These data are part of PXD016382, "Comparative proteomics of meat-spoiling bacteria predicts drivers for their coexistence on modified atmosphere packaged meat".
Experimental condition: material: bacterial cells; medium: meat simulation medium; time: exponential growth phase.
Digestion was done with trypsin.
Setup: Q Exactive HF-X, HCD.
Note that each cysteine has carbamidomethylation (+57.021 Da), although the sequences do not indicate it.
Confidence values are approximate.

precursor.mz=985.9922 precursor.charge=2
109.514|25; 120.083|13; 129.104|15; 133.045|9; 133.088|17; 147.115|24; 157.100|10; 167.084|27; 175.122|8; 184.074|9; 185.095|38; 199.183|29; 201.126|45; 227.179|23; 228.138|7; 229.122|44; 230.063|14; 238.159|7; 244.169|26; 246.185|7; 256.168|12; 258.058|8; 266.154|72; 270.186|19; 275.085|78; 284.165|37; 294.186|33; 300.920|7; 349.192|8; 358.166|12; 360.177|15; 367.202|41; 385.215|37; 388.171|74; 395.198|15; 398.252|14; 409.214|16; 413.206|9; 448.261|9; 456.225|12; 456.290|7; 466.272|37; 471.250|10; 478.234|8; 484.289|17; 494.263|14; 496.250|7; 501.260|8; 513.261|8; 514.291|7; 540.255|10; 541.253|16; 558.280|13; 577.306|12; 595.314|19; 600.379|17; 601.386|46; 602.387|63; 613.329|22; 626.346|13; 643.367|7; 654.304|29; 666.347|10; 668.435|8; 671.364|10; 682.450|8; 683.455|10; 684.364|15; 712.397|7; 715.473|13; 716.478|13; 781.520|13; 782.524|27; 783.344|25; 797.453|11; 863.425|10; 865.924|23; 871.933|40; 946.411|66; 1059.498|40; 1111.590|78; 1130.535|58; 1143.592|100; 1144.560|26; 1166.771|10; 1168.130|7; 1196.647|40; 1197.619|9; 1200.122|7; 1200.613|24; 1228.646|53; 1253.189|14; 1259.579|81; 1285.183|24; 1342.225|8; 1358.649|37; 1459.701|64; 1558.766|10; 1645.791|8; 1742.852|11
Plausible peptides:
1) VEPSVTVEALYENMDFK (99%)
Mods: none | Elemental formula: C88H135N19O30S | Precursor error: +18.0 ppm | Matched intensity: 39% | Cleavages seen: 15 of 16 | Protein match: HPr kinase/phosphorylase (hprK, A0A2X0QPX5) | Protein's organism: Brochothrix thermosphacta | Observed mass: 1969.970 Da
Marked peaks:
120.083  imm F
129.104  y1-H2O
147.115  y1
201.126  a2
229.122  b2
266.154  int PSV-H2O
284.165  int PSV
294.186  y2
385.215  a4
395.198  b4-H2O
409.214  y3
413.206  b4
494.263  b5-H2O
540.255  y4
595.314  b6-H2O
613.329  b6
654.304  y5
712.397  b7
783.344  y6
863.425  y15-NH3(2+)
871.933  y15(2+)
946.411  y7
1059.498  y8
1130.535  y9
1259.579  y10
1358.649  y11
1459.701  y12
1558.766  y13
1645.791  y14
1742.852  y15